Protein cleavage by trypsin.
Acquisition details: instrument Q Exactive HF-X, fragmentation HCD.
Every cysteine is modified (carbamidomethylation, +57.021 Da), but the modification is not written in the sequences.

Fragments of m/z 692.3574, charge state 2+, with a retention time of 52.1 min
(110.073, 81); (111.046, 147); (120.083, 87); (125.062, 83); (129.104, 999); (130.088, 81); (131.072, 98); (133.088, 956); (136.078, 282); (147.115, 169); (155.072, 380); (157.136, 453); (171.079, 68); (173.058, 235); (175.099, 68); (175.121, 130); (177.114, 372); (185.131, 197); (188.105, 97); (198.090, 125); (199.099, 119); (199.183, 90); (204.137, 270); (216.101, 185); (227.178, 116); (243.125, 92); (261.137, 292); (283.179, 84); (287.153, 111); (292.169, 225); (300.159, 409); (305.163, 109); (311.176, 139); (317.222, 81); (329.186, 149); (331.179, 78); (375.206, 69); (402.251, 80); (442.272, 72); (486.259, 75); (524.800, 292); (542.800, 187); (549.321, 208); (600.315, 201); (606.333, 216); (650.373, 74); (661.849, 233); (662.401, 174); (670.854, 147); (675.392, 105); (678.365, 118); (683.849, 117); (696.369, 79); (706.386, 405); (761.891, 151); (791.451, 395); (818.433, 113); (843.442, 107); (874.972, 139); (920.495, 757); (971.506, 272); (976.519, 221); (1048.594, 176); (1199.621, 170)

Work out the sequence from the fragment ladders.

A neutral mass of 1382.700 Da follows from the precursor at m/z 692.3574 with charge 2+.

y ions: C-terminus first, starting mass water plus a proton (19.018):
y1 175.121: +156.103 = R
y3 402.251: +227.130 = maybe A + R, or L/I + N, or Q + V; order not shown
y4 549.321: +147.070 = F
y5 662.401: +113.080 = L/I
y6 791.451: +129.050 = E
y7 920.495: +129.044 = E
y8 1048.594: +128.099 = K
Intact peptide (MH+) less the final y ion: 335.11 = unidentified residues

The steps fix (335.11 Da)KEELF(227.130 Da)R, where a mass stands for residues that they leave open. Read L as L or I.

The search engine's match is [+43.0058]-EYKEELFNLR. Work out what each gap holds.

Gap 335.11 -> [+43.0058]-EY (335.112)
Gap 227.130 -> NL (227.127)
The whole peptide comes to 1382.683 Da, against 1382.700 measured.

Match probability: 0.85
Matched peaks:
y1+	175.121
y3+	402.251
y4+	549.321
y5+	662.401
y6+	791.451
y7+	920.495
y8+	1048.594
y8++	524.800
y9++	606.333
b1+	173.058
precursor-NH3++	683.849
int. LFN	375.206
Imm-F	120.083
Imm-Y	136.078